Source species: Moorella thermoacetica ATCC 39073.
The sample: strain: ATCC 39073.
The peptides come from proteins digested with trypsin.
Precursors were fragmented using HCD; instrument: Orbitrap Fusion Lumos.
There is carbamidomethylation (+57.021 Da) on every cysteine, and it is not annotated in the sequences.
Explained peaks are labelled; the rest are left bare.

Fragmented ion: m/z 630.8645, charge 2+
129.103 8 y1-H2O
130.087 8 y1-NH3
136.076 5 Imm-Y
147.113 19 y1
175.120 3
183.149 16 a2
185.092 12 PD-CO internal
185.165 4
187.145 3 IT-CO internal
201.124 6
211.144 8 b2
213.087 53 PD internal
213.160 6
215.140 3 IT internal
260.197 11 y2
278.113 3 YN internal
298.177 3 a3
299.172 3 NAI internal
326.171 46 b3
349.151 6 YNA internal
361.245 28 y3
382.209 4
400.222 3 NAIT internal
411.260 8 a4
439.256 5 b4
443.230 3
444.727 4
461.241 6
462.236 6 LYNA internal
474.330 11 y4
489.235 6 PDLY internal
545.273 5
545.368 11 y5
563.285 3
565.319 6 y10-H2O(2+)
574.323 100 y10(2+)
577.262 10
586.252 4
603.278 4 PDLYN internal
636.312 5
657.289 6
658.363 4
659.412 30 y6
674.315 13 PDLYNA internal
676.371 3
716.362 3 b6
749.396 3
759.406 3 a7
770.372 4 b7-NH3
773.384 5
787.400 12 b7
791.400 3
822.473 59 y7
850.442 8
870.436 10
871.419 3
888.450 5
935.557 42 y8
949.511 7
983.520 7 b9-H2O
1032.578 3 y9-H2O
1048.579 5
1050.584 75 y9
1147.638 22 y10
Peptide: LPDLYNAITIK
Probability: 99%
PTMs: none; Molecular formula: C59H97N13O17; Calculated mass: 1259.7125 Da; Bonds covered: 10 of 10